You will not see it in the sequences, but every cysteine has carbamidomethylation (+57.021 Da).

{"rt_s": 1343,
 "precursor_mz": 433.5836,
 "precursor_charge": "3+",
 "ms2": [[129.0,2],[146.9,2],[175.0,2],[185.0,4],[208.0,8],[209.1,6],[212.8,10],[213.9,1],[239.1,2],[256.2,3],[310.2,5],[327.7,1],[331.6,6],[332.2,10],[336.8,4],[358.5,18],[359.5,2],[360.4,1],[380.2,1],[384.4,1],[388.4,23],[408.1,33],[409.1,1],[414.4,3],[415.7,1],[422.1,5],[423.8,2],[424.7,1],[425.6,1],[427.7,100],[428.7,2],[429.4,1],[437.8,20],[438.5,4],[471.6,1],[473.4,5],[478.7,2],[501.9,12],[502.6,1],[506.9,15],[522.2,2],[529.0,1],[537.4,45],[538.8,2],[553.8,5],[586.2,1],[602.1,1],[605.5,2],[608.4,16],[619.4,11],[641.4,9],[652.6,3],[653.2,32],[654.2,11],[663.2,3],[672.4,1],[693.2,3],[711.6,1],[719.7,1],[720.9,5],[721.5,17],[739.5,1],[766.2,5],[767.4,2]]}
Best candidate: QPAGAVRPSIFR [99%]
Elemental formula: C58H95N19O15 | Share of listed intensity explained: 58% | Cleavages seen: 6 of 11 | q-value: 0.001 | Protein's organism: Akkermansia muciniphila | Measured neutral mass: 1297.729 Da
Ions assigned:
  619.4 y5
  388.4 y6(2+)
  437.8 y7(2+)
  473.4 y8(2+)
  501.9 y9(2+)
  537.4 y10(2+)
  358.5 y10(3+)
  208.0 b2-H2O
  408.1 b5-NH3
  553.8 b11-H2O(2+)
  332.2 b7-NH3(2+) or b7-H2O(2+)
  427.7 p-H2O(3+)
  409.1 b5-NH3 13C

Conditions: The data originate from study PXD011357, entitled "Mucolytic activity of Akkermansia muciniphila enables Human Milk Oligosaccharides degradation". Material from Akkermansia muciniphila ATCC BAA-835 was analysed. Conditions of this sample: strain: Muc T (ATCC BAA-835); material: cells; genotype: wild type; medium: basal medium with 0.5% purified mucin; time: 15 h. The proteins were cleaved with trypsin. For these measurements the instrument was LTQ Orbitrap and fragmentation was done by CID. Fragments were measured at unit resolution, so match them within 0.5 m/z.